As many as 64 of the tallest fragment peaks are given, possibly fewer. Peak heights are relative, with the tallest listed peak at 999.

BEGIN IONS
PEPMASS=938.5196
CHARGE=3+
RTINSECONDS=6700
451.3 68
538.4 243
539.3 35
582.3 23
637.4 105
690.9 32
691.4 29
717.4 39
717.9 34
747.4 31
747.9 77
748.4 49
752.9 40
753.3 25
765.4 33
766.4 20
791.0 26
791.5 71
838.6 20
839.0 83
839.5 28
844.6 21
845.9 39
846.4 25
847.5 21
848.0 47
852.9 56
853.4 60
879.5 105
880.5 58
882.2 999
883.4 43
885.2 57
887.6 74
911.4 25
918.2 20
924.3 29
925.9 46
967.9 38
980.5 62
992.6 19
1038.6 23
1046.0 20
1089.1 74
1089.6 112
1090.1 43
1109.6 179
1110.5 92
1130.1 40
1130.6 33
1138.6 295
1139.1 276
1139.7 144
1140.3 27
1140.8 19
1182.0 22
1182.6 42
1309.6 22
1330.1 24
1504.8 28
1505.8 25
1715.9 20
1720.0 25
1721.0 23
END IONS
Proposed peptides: {"(tmtpro)-ALSFGSLEPNLAGEMINQVSK(tmtpro)": "99%"}
Mods: a TMTpro tag on the N-terminus and a TMTpro tag on K21; Calculated monoisotopic mass: 2812.5290 Da; Error: +2.8 ppm; Intensity explained: 41%; Bond coverage: 11 of 20; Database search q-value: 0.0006; Species: Macaca mulatta; Observed mass: 2812.537 Da
Peaks accounted for:
- b19^2, 1138.6
- y2, 538.4
- b8, 1109.6
- b18^2, 1089.6
- y5, 879.5
- y3, 637.4
- b8 13C, 1110.5
- y1, 451.3
- b7, 980.5
- y5 13C, 880.5
- y13^2, 852.9
- y4-NH3, 748.4
- b12^2, 752.9
- b11^2, 717.4
- b14^2, 845.9
- b16^2, 967.9
- y2 13C, 539.3
- y4, 765.4
- y10^2, 690.9
- a6, 839.5
- b12, 1504.8
- b12 13C, 1505.8
- b15^2, 911.4
- b20^2, 1182.0
- y9, 1309.6
- y4 13C, 766.4
- y6, 992.6

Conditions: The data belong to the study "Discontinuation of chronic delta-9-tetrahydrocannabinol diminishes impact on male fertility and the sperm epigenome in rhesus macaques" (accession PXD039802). The sample was sourced from Macaca mulatta. Sample details: run type: fraction series; material: seminal fluid; mixed conditions: pre-THC, moderate THC, heavy THC and post-discontinuation samples plus pooled reference. Digested with trypsin. Mass spectrometer used: Orbitrap Fusion. Low-resolution MS/MS; allow 0.5 m/z on fragment masses.